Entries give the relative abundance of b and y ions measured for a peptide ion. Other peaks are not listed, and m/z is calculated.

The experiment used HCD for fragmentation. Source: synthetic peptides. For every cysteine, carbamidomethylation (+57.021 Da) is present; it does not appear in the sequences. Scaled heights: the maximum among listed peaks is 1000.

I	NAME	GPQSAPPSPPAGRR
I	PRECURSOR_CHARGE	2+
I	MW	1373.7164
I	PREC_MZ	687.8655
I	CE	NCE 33
175.12 <295> "y1"
283.14 <132> "b3"
370.17 <125> "b4"
441.21 <158> "b5"
467.76 <1000> "y9++"
503.28 <165> "y10++"
546.80 <154> "y11++"
653.38 <166> "y6"
934.52 <852> "y9"
1092.59 <95> "y11"
1200.61 <107> "b13"
END

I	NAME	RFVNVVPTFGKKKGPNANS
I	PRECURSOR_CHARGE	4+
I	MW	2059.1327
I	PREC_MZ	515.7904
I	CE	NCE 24
106.05 <9> "y1"
259.15 <11> "b4++"
304.18 <3> "b2"
308.68 <46> "b5++"
358.22 <38> "b6++"
403.25 <7> "b3"
449.25 <61> "y13+++"
482.27 <9> "y14+++"
500.78 <1> "y10++"
515.29 <23> "y15+++"
517.29 <109> "b4"
559.25 <4> "y6"
574.31 <9> "y11++"
614.36 <2> "b17+++"
616.36 <384> "b5"
624.84 <14> "y12++"
652.37 <11> "b18+++"
673.36 <1000> "y13++"
687.34 <2> "y7"
715.42 <27> "b6"
722.90 <33> "y14++"
772.43 <5> "y15++"
815.44 <3> "y8"
1000.55 <2> "y10"
1147.62 <1> "y11"
END

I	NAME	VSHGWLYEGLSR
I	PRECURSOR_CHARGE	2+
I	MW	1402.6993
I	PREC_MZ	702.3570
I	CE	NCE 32
175.12 <102> "y1"
187.11 <20> "b2"
324.17 <193> "b3"
375.24 <11> "y3"
381.19 <136> "b4"
432.26 <190> "y4"
561.30 <124> "y5"
567.27 <86> "b5"
609.31 <792> "y10++"
652.82 <213> "y11++"
724.36 <359> "y6"
837.45 <450> "y7"
843.41 <17> "b7"
972.46 <15> "b8"
1023.53 <385> "y8"
1080.55 <1000> "y9"
1142.56 <14> "b10"
1217.61 <49> "y10"
1304.64 <15> "y11"
END

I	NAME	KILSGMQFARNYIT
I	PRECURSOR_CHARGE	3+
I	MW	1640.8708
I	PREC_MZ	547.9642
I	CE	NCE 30
120.07 <708> "y1"
233.15 <53> "y2"
242.19 <60> "b2"
315.69 <12> "b6++"
355.27 <80> "b3"
369.20 <15> "y6++"
379.72 <40> "b7++"
442.30 <26> "b4"
453.25 <10> "b8++"
499.32 <162> "b5"
510.26 <8> "y4"
566.82 <70> "b10++"
623.84 <883> "b11++"
630.36 <185> "b6"
666.36 <36> "y5"
705.37 <1000> "b12++"
737.39 <107> "y6"
758.42 <91> "b7"
761.91 <158> "b13++"
884.46 <99> "y7"
905.49 <12> "b8"
976.53 <8> "b9"
1012.52 <10> "y8"
1246.67 <11> "b11"
1409.74 <14> "b12"
END

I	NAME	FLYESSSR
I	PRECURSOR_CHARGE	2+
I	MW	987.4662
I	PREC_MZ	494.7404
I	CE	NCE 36
175.12 <132> "y1"
261.16 <145> "b2"
262.15 <42> "y2"
349.18 <60> "y3"
424.22 <3> "b3"
436.22 <485> "y4"
565.26 <366> "y5"
728.32 <1000> "y6"
841.41 <132> "y7"
END

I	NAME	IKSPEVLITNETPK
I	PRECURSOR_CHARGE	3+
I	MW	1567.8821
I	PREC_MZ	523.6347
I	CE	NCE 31
147.11 <70> "y1"
242.19 <63> "b2"
244.17 <442> "y2"
278.16 <25> "b5++"
327.69 <44> "b6++"
329.22 <38> "b3"
345.18 <23> "y6++"
345.21 <76> "y3"
384.24 <50> "b7++"
401.72 <27> "y7++"
440.78 <9> "b8++"
474.26 <66> "y4"
555.31 <138> "b5"
588.30 <259> "y5"
612.85 <13> "b11++"
620.84 <13> "y11++"
654.38 <380> "b6"
664.36 <44> "y12++"
689.35 <1000> "y6"
728.41 <22> "y13++"
767.47 <390> "b7"
802.43 <519> "y7"
880.55 <33> "b8"
915.51 <136> "y8"
1014.58 <13> "y9"
END